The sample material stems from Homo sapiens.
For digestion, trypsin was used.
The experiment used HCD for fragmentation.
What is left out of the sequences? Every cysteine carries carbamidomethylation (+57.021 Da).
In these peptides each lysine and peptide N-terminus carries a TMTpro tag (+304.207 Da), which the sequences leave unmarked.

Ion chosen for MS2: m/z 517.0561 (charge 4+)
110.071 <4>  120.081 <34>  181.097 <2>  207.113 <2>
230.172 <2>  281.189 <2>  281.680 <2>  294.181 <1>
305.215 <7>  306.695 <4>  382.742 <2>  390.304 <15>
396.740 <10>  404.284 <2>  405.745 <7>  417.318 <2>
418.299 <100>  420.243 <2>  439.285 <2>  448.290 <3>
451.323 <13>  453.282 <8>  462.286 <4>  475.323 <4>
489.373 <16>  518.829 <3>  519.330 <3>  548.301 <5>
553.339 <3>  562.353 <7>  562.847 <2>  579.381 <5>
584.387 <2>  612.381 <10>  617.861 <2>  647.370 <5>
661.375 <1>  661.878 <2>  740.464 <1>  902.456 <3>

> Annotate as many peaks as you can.
y1 451.323, y2 579.381, b2 475.323, b3 612.381, b3 2+ 306.695, b5 2+ 405.745, b6 2+ 462.286, b7 2+ 518.829, y2-NH3 2+ 281.680, b5-H2O 2+ 396.740, b6-H2O 2+ 453.282, b8-H2O 2+ 553.339, b9-H2O 2+ 617.861, b10-H2O 2+ 661.375, a3 584.387, imm. H 110.071, imm. F 120.081, whole tag 305.215, b7 2+ 13C 519.330, b10-H2O 2+ 13C 661.878

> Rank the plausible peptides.
GIHPTIISESFQK
Certainty: 99%
Could also be: none close